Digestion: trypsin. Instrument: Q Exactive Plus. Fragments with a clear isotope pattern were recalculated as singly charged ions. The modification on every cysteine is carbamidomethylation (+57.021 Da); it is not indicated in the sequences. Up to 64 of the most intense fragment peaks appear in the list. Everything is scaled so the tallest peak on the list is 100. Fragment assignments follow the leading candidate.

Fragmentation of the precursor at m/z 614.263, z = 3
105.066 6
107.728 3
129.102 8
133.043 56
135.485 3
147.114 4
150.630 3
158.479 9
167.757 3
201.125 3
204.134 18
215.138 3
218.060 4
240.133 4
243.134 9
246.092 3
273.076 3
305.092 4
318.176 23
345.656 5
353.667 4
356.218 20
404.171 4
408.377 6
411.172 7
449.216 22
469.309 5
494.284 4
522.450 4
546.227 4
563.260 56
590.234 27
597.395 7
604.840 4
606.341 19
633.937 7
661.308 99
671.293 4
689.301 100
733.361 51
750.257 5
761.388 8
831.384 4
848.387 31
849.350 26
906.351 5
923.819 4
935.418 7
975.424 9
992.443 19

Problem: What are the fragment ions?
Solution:
* 147.114 = y1 +K
* 204.134 = y2 +G
* 318.176 = y3 +N
* 449.216 = y4 +M
* 563.260 = y5 +N
* 733.361 = y7 +GL
* 848.387 = y8 +D
* 935.418 = y9 +S
* 992.443 = y10 +G
* 404.171 = b3 +SCR
* 590.234 = b5 +EG
* 689.301 = b6 +V
* 906.351 = b8 +CG
* 129.102 = y1-H2O
* 546.227 = y5-NH3
* 975.424 = y10-NH3
* 671.293 = b6-H2O
* 661.308 = a6
* 218.060 = int(CG)
* 246.092 = int(NM)
* 305.092 = int(CGS)
* 133.043 = immonium C(cam)

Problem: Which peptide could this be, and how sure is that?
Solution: SCREGVCGSDGLNMNGK (prob. 0.99)

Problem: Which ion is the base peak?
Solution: The annotation at m/z 689.301 is b6, which stands for the first 6 residues (SCREGV), charge 1+.

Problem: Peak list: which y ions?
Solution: y1, y2, y3, y4, y5, y7, y8, y9 and y10.

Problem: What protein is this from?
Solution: Succinate dehydrogenase iron-sulfur subunit (sdhB, P07014), residues 54 to 70.

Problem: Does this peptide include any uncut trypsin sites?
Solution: missed=1; after R3.